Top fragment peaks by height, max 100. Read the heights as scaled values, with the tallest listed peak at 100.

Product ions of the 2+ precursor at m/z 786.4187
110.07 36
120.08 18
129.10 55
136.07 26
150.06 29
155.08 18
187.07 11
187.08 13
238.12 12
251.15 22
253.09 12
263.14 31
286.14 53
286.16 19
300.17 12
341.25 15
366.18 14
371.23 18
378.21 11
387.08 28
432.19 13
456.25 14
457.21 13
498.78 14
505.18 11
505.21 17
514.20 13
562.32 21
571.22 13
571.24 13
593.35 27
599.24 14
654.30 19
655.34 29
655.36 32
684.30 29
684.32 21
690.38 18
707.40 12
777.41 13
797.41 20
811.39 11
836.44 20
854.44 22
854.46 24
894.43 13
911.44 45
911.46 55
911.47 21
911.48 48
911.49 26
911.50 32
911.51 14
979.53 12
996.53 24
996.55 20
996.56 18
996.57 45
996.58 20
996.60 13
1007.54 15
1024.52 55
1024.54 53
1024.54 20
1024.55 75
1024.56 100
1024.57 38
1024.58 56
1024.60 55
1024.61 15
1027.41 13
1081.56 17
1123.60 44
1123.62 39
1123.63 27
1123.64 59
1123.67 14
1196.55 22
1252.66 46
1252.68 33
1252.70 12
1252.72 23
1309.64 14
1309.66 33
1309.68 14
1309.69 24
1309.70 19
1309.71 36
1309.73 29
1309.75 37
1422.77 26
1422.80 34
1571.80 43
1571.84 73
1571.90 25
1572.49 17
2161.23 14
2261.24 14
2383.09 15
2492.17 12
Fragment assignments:
ion	m/z
y1 +M	150.06
y2 +L	263.14
b3 +KVI	341.25
b5 +HD	593.35
b7 +NF	854.46
b8 +G	911.47
b9 +I	1024.55
b10 +V	1123.63
b10++	562.32
b11 +E	1252.66
b12 +G	1309.69
b12++	655.34
b13 +L	1422.77
b7-H2O	836.44
b8-NH3	894.43
b9-NH3	1007.54
a9	996.56
p-H2O++	777.41
H immonium	110.07
F immonium	120.08
Rank 1: KVIHDNFGIVEGLM
Certainty: 0.99
Chemical formula: C71H114N18O20S
Calculated monoisotopic mass: 1570.8177 Da
Precursor error: +3.2 ppm
Share of listed intensity explained: 20%
Bond coverage: 9 of 13
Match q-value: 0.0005
Taxon: Homo sapiens

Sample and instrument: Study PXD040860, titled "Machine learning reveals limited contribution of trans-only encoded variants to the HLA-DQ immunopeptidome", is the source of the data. The material is from Homo sapiens. HLA-DQ-bound peptides were purified with an HLA-DQ-specific antibody from 16 HLA-homozygous B lymphoblastoid cell lines covering 14 frequent HLA-DQ molecules. The data were used to train and evaluate a peptide presentation predictor and to test whether trans-only HLA-DQ alpha/beta variants contribute to the HLA-DQ immunopeptidome. Each cell line's eluate was fractionated by reversed-phase HPLC, and each fraction was run separately. The sample: run type: fraction series; strain: IHW09090; material: HLA-homozygous B lymphoblastoid cells; medium: RPMI with 15% fetal bovine serum and sodium pyruvate; extract: HLA-DQ-bound peptides (SPVL3 antibody affinity eluate); fraction: RP-HPLC fraction 24. Measurement was carried out with no protease digestion. The spectra were recorded on TripleTOF 5600.